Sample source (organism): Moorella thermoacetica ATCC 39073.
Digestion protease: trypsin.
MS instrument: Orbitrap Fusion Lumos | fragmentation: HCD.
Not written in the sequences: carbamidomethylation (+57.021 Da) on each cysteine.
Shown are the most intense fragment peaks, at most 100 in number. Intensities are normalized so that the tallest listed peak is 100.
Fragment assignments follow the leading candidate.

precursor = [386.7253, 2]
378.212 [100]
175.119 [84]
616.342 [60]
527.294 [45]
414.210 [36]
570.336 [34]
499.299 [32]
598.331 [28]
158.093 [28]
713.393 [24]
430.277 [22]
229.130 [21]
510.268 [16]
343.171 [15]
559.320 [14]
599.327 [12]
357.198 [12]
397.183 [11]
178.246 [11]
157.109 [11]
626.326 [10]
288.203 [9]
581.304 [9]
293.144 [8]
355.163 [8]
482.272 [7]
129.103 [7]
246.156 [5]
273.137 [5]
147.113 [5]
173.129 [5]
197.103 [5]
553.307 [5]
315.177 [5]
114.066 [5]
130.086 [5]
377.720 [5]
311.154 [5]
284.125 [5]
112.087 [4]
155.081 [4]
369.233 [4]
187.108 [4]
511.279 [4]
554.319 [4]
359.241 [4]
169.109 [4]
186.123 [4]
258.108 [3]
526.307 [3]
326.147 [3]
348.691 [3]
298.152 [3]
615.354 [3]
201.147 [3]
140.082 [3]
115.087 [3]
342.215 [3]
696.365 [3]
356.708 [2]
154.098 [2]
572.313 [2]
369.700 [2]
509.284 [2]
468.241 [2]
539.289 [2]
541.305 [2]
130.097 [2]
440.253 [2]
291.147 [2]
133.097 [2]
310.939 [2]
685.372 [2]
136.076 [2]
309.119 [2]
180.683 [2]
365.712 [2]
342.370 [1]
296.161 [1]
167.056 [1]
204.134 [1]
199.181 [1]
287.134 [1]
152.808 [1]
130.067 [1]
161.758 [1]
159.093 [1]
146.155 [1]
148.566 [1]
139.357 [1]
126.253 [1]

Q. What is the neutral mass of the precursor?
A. Multiplying (m/z − 1.00728) by 2 gives a neutral mass of 771.436 Da.

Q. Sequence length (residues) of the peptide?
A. It has 7 residues.

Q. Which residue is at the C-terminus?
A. Arginine, R.

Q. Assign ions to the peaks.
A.
y1+ 175.119
y2+ 246.156
y3+ 359.241
y4+ 430.277
y5+ 559.320
y6+ 616.342
b3+ 343.171
b4+ 414.210
b5+ 527.294
b6+ 598.331
y1-H2O+ 157.109
y1-NH3+ 158.093
y2-NH3+ 229.130
y3-NH3+ 342.215
y5-H2O+ 541.305
b2-NH3+ 197.103
b3-NH3+ 326.147
b4-NH3+ 397.183
b5-H2O+ 509.284
b5-NH3+ 510.268
b6-NH3+ 581.304
a3+ 315.177
a5+ 499.299
a6+ 570.336
precursor-H2O++ 377.720
precursor-NH3++ 378.212
GEA internal 258.108
imm R-NH3 112.087

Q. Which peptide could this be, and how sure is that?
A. RGEAIAR, 99%

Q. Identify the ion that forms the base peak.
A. It is precursor-NH3++ at m/z 378.212: the whole peptide after loss of ammonia.